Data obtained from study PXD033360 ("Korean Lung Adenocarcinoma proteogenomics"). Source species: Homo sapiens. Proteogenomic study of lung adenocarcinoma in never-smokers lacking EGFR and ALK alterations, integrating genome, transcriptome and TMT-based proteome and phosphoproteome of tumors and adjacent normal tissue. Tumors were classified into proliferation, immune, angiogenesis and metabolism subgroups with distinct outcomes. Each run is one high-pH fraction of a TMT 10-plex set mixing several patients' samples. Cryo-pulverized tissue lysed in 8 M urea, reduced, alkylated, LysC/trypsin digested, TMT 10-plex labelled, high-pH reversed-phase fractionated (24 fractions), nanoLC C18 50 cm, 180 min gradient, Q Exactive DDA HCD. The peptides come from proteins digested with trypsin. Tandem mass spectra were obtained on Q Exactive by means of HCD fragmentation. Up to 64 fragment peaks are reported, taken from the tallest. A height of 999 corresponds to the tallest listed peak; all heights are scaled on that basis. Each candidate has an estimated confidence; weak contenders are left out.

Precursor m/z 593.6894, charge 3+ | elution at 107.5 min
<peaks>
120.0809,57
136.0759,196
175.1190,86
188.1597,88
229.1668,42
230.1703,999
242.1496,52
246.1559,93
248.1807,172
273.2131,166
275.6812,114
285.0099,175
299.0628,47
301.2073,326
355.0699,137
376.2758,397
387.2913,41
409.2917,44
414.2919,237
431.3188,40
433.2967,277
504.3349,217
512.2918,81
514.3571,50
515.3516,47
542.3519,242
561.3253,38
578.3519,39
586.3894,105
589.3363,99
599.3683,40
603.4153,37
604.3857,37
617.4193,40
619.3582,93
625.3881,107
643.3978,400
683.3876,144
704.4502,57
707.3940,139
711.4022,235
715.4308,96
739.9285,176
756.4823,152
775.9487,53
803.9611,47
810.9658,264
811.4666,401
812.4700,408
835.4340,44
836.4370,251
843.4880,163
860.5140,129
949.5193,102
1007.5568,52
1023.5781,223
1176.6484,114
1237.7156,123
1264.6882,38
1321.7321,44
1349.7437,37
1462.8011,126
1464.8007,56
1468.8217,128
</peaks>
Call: [TMT6plex]-ALQTIYGAEARK[TMT6plex], 99%
Modifications: a TMT 6/10/11-plex tag on the N-terminus and a TMT 6/10/11-plex tag on K12; Molecular formula: C74[13C]8H137N19[15N]2O22; Calculated monoisotopic mass: 1778.0456 Da; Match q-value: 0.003; Organism: Homo sapiens; Cleavage: one end was not made by the enzyme
Marked peaks: whole tag 230.1703, b4 643.3978, y1 376.2758, b1 301.2073, b3 542.3519, b2 414.2919, y7 1023.5781, immonium Y 136.0759, y11^2 739.9285, a1 273.2131, y6-NH3 843.4880, b5 756.4823, y10^2 683.3876, y6 860.5140, y9 1237.7156, b9 1176.6484, b4-H2O 625.3881, y3-NH3 586.3894, y4-NH3 715.4308, y9^2 619.3582, y7^2 512.2918, int(LQ) 242.1496, a3 514.3571, y2-NH3 515.3516, y3 603.4153